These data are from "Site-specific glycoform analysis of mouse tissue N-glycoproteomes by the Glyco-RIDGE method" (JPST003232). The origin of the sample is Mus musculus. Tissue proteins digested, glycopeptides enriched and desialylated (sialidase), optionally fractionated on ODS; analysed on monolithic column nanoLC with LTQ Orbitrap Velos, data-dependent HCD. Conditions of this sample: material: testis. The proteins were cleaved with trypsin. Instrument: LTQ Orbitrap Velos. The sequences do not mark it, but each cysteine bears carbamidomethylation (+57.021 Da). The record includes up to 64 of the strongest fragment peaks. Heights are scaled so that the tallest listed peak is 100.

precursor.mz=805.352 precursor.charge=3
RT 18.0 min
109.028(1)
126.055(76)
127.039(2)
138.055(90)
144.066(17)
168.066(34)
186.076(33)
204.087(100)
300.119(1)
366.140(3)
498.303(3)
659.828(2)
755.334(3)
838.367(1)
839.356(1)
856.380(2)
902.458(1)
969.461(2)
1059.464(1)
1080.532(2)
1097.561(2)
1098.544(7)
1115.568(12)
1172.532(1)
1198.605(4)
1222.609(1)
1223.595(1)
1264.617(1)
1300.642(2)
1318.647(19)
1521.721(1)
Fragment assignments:
498.30	y4
755.33	b7
856.38	b8 +T
969.46	b9 +L
300.12	b3-H2O
838.37	b8-H2O
839.36	b8-NH3
138.06	ox HexNAc fragment
144.07	ox HexNAc fragment
168.07	ox HexNAc-2H2O
186.08	ox HexNAc-H2O
204.09	ox HexNAc
366.14	ox HexHexNAc
659.83	Y1^2
1115.57	Y0
1318.65	Y1
1521.72	Y2
Likeliest peptide: STEVSN[Glycan:HexNAc4Hex3]HTLK
Estimated probability: 90%
Next best: -
PTMs: an N-glycan of composition HexNAc4Hex3 on N6; Formula: C96H160N18O53; Theoretical neutral mass: 2413.0378 Da; Intensity explained: 76%; Cleavages seen: 4 of 9; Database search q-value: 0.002; Order taken from the database: S1-N6